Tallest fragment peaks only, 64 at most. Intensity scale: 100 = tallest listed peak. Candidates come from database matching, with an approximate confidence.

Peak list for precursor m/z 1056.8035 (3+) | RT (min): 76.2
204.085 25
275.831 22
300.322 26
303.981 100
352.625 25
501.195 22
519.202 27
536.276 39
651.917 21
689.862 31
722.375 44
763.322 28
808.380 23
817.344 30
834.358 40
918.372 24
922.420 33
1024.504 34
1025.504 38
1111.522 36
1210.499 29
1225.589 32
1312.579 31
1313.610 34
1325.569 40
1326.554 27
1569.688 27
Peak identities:
m/z 536.276: y4
m/z 722.375: y6
m/z 1024.504: y9
m/z 1111.522: y10
m/z 1225.589: y11
m/z 1312.579: y12
m/z 922.420: y17++
m/z 519.202: b5
m/z 763.322: b7
m/z 834.358: b8
m/z 1210.499: b12
m/z 1325.569: b13
m/z 1569.688: b15
m/z 501.195: b5-H2O
m/z 817.344: b8-NH3
m/z 918.372: b9-NH3
m/z 1025.504: y9 M+1
Interpretation: QSSTDPFATSSTDPFSEASNSSNTSVEM(ox)LK (fairly high)
Modified residues: oxidation on M28
Monoisotopic mass: 3167.3725 Da
Bond coverage: 12 of 29
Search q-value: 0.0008
Source protein: Epidermal growth factor receptor pathway substrate 15 (EPS15, A0A3Q1NM87)
Residues the ladder does not order: Q1-D5, P6-F7, T9-T12, P14-F15, S16-A18, S22-T24, S25-V26, E27-K30

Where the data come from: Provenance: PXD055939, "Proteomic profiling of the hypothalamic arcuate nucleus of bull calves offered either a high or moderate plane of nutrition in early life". Source organism: Bos taurus. The study asks how a high versus moderate plane of nutrition from 2 to 12 weeks of age affects the proteome of the hypothalamic arcuate nucleus in dairy bull calves, in the context of earlier reproductive development. Arcuate nucleus tissue was collected at 12 weeks of age from calves in both diet groups and analysed by label-free proteomics, alongside miRNA and mRNA sequencing. Digestion was done with trypsin. MS/MS on Q Exactive HF, fragmentation by HCD.